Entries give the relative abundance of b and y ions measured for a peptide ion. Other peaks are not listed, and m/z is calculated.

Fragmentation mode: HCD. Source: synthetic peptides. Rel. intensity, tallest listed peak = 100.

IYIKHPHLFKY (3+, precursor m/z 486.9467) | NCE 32
182.081	60	y(1)
277.155	68	b(2)
310.176	52	y(2)
354.197	8	y(5)(2+)
402.724	37	y(6)(2+)
445.256	11	b(7)(2+)
457.245	24	y(3)
471.253	27	y(7)(2+)
501.798	12	b(8)(2+)
535.301	37	y(8)(2+)
570.329	24	y(4)
591.843	66	y(9)(2+)
639.380	9	b(10)(2+)
673.374	80	y(10)(2+)
707.388	31	y(5)
804.440	100	y(6)
889.504	19	b(7)
941.499	35	y(7)
1069.594	21	y(8)

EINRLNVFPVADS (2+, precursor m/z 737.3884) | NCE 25
106.050	2	y(1)
221.077	7	y(2)
292.114	7	y(3)
420.240	5	b(7)(2+)
488.235	72	y(5)
493.775	10	b(8)(2+)
513.278	2	b(4)
542.301	21	b(9)(2+)
591.835	8	b(10)(2+)
626.362	3	b(5)
627.354	7	b(11)(2+)
635.304	26	y(6)
740.405	5	b(6)
839.473	39	b(7)
986.542	100	b(8)
1182.663	17	b(10)
1231.643	1	y(11)
1253.700	6	b(11)

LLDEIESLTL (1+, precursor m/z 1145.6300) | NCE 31
227.175	16	b(2)
233.150	12	y(2)
342.202	30	b(3)
471.245	100	b(4)
584.329	24	b(5)
713.372	7	b(6)
800.404	15	b(7)
1014.535	6	b(9)

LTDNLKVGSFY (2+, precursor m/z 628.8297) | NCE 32
182.081	100	y(1)
215.139	59	b(2)
329.150	51	y(2)
330.166	11	b(3)
444.209	36	b(4)
473.203	3	y(4)
557.293	21	b(5)
572.271	16	y(5)
685.388	5	b(6)
700.366	80	y(6)
784.456	9	b(7)
813.451	26	y(7)
841.478	4	b(8)
927.493	25	y(8)
928.510	22	b(9)
1042.520	49	y(9)
1075.578	5	b(10)
1143.568	24	y(10)

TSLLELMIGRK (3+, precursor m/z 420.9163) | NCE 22
189.087	19	b(2)
237.163	2	y(4)(2+)
302.171	2	b(3)
302.684	2	y(5)(2+)
359.226	4	y(6)(2+)
360.235	7	y(3)
415.255	11	b(4)
423.747	11	y(7)(2+)
473.319	10	y(4)
480.289	42	y(8)(2+)
536.831	100	y(9)(2+)
544.298	2	b(5)
580.347	55	y(10)(2+)
604.360	7	y(5)
657.382	2	b(6)
717.444	5	y(6)
846.487	4	y(7)

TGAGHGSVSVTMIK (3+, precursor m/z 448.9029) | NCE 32
147.113	92	y(1)
159.076	56	b(2)
212.601	11	b(5)(2+)
230.114	3	b(3)
241.111	3	b(6)(2+)
246.646	3	y(4)(2+)
260.197	90	y(2)
284.627	5	b(7)(2+)
377.678	4	b(9)(2+)
391.237	39	y(3)
424.194	10	b(5)
427.212	10	b(10)(2+)
477.736	2	b(11)(2+)
481.215	4	b(6)
492.285	100	y(4)
529.787	44	y(10)(2+)
558.298	19	y(11)(2+)
568.247	25	b(7)
591.353	26	y(5)
593.816	18	y(12)(2+)
622.327	63	y(13)(2+)
667.316	15	b(8)
678.385	67	y(6)
754.348	18	b(9)
777.454	14	y(7)
853.416	27	b(10)
864.486	15	y(8)
921.507	58	y(9)
954.464	5	b(11)
1058.566	2	y(10)

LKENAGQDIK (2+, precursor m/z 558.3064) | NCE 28
147.113	21	y(1)
242.186	31	b(2)
260.197	24	y(2)
371.229	10	b(3)
375.224	6	y(3)
428.712	3	b(8)(2+)
485.272	3	b(4)
501.764	54	y(9)(2+)
503.282	1	y(4)
556.309	7	b(5)
560.304	18	y(5)
631.341	12	y(6)
741.389	3	b(7)
745.384	24	y(7)
856.416	38	b(8)
874.427	100	y(8)
969.500	17	b(9)
1002.521	2	y(9)

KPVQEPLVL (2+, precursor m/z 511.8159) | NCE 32
132.102	26	y(1)
226.155	2	b(2)
231.170	17	y(2)
291.666	2	b(5)(2+)
325.223	4	b(3)
340.192	15	b(6)(2+)
396.734	2	b(7)(2+)
441.307	2	y(4)
453.282	3	b(4)
582.325	28	b(5)
679.377	12	b(6)
792.461	100	b(7)
891.530	30	b(8)

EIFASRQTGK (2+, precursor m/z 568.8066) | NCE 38
147.113	8	y(1)
204.134	10	y(2)
243.134	20	b(2)
305.182	6	y(3)
338.690	3	y(6)(2+)
374.209	8	y(7)(2+)
390.202	2	b(3)
433.241	4	y(4)
447.743	22	y(8)(2+)
504.285	2	y(9)(2+)
548.271	7	b(5)
589.342	4	y(5)
676.374	32	y(6)
704.373	5	b(6)
747.411	60	y(7)
894.479	100	y(8)
990.500	5	b(9)
1007.563	5	y(9)

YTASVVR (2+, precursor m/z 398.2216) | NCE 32
175.119	44	y(1)
265.118	7	b(2)
274.187	6	y(2)
373.256	6	y(3)
460.288	34	y(4)
531.325	100	y(5)
632.373	63	y(6)

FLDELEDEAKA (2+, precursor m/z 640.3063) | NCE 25
218.150	6	y(2)
261.160	36	b(2)
289.187	6	y(3)
376.187	15	b(3)
418.230	4	y(4)
505.229	11	b(4)
533.257	8	y(5)
566.772	4	y(10)(2+)
595.782	3	b(10)(2+)
618.313	5	b(5)
662.299	21	y(6)
747.356	3	b(6)
775.383	18	y(7)
862.383	2	b(7)
904.426	15	y(8)
991.425	2	b(8)
1019.453	100	y(9)
1062.463	5	b(9)
1132.537	9	y(10)